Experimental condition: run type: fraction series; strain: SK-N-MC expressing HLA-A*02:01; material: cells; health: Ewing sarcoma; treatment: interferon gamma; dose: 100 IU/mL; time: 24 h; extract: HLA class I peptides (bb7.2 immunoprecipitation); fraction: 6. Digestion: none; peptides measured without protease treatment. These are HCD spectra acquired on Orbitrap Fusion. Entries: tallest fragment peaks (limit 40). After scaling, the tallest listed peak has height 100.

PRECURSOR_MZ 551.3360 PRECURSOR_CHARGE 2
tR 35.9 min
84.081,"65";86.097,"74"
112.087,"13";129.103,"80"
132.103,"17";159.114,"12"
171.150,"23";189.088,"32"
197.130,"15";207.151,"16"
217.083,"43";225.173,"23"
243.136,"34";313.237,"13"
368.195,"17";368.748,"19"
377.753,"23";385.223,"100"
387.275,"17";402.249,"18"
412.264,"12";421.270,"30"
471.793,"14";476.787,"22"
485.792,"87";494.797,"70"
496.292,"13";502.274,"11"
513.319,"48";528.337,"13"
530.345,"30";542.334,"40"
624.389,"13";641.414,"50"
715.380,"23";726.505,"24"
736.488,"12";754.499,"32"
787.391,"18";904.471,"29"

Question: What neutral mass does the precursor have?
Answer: (m/z − 1.00728) × 2 = 1100.657 Da.

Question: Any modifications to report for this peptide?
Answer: No reportable modification.

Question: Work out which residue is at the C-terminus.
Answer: L/I, that is, leucine or isoleucine.

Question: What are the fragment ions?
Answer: 132.103 (y1+), 385.223 (b3+), 513.319 (b4+), 641.414 (b5+), 754.499 (b6+), 377.753 (b6++), 421.270 (b7++), 485.792 (b8++), 243.136 (y2-H2O+), 368.195 (b3-NH3+), 496.292 (b4-NH3+), 624.389 (b5-NH3+), 736.488 (b6-H2O+), 368.748 (b6-H2O++), 412.264 (b7-H2O++), 476.787 (b8-H2O++), 726.505 (a6+), 542.334 (precursor-H2O++), 189.088 (internal SE-CO), 217.083 (internal SE), 84.081 (imm K-NH3), 86.097 (imm L/I), 112.087 (imm R-NH3)

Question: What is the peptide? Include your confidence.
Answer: RLDKKLSEL
Estimated confidence: high
Other candidates: none close

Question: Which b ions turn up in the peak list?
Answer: b3, b4, b5, b6, b7 and b8.

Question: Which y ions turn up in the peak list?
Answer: y1.

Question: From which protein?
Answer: DNA-binding protein SMUBP-2 (IGHMBP2, P38935), residues 972 to 980.